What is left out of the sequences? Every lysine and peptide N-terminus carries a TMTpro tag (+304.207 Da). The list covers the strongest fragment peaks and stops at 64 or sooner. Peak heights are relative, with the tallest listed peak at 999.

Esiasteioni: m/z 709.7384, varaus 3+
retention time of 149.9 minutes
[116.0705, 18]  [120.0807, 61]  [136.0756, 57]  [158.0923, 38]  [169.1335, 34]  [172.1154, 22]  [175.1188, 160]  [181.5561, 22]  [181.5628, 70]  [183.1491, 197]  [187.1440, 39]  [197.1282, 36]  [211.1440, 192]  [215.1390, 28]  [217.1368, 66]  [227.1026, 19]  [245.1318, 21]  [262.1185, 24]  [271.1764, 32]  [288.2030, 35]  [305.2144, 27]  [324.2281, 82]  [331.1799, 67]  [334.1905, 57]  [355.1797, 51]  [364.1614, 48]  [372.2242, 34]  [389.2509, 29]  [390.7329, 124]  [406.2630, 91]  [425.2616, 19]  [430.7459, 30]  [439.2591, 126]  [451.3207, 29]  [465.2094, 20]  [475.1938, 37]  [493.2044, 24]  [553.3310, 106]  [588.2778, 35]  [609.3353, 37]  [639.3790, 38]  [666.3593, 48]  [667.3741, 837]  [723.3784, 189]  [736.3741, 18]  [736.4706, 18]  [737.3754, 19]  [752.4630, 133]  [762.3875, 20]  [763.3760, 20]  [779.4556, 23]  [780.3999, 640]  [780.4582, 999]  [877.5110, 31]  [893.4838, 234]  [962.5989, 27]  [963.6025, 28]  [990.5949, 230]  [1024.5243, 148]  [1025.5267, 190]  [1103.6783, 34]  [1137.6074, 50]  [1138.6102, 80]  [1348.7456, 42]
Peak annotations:
175.1188  y1
288.2030  y2
389.2509  y3
609.3353  y5
666.3593  y6
723.3784  y7
780.3999  y8
893.4838  y9
1024.5243  y10
1137.6074  y11
406.2630  b1
553.3310  b2
667.3741  b3
780.4582  b4
877.5110  b5
990.5949  b6
1103.6783  b7
158.0923  y1-NH3
271.1764  y2-NH3
372.2242  y3-NH3
762.3875  y8-H2O
763.3760  y8-NH3
639.3790  a3
752.4630  a4
962.5989  a6
183.1491  LP-CO internal
187.1440  TI-CO internal
197.1282  TI-H2O internal
211.1440  LP internal
215.1390  TI internal
217.1368  LM-CO internal
245.1318  LM internal
262.1185  FN internal
324.2281  LPL internal
120.0807  imm(F)
136.0756  imm(Y)
305.2144  whole tag
963.6025  a6 13C
1025.5267  y10 13C
Call: TFNLPLLMLGGGGYTIR, probability 99%
PTMs: only the fixed ones; Elemental formula: C92[13C]7H160N22[15N]2O25S; Calculated mass: 2126.1883 Da; Explained intensity: 83%; Bonds covered: 15 of 16; From protein: Histone deacetylase 2 (HDAC2, Q92769); Location: 291-307; Measured neutral mass: 2126.193 Da

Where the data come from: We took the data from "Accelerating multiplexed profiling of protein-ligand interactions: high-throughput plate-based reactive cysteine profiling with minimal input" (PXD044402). Taxon: Homo sapiens. Conditions of this sample: strain: HEK293T; material: cell lysate; extract: DBIA-labelled cysteine peptides, streptavidin enrichment. Digestion of the proteins employed trypsin. MS/MS on Orbitrap Eclipse, fragmentation by HCD.